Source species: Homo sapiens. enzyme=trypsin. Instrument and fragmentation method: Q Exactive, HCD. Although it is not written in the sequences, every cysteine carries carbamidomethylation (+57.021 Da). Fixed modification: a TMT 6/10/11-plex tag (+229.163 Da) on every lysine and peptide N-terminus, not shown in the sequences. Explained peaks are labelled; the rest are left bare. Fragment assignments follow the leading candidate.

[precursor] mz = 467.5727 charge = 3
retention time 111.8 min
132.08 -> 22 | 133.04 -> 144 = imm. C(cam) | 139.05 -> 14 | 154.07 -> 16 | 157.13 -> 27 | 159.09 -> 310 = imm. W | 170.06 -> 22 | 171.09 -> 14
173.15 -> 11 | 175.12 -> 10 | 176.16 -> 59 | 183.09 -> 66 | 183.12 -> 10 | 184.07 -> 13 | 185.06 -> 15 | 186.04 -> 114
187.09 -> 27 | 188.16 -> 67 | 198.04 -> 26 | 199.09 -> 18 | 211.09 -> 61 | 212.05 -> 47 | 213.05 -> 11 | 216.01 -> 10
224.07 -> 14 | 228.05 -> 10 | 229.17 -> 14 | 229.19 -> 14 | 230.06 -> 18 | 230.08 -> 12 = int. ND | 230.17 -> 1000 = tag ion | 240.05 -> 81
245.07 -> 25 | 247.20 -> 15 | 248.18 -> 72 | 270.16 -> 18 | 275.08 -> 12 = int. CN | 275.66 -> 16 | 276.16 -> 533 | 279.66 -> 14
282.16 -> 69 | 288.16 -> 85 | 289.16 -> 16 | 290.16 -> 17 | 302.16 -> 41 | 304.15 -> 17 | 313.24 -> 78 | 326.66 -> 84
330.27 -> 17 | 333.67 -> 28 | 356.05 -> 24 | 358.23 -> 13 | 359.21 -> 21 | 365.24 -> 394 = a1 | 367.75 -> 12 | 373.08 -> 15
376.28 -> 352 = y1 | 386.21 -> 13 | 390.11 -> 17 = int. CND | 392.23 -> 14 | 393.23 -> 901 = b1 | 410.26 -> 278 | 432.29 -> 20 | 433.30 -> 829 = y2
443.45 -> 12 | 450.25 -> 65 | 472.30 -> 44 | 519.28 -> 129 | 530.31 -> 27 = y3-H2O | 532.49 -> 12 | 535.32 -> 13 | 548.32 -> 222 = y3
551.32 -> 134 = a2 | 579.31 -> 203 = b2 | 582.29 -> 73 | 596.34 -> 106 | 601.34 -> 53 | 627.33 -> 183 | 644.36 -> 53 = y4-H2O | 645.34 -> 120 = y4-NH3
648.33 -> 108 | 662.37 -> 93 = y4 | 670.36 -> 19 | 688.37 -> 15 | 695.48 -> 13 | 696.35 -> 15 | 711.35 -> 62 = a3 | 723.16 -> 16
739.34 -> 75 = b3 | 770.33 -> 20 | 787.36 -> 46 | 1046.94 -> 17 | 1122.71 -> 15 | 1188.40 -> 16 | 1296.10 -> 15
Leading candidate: YWCNDGK 99%
Precursor mass error: +0.2 ppm
Cleavages seen: 6 of 6
Protein's organism: Homo sapiens
Residues whose order the peaks leave open: none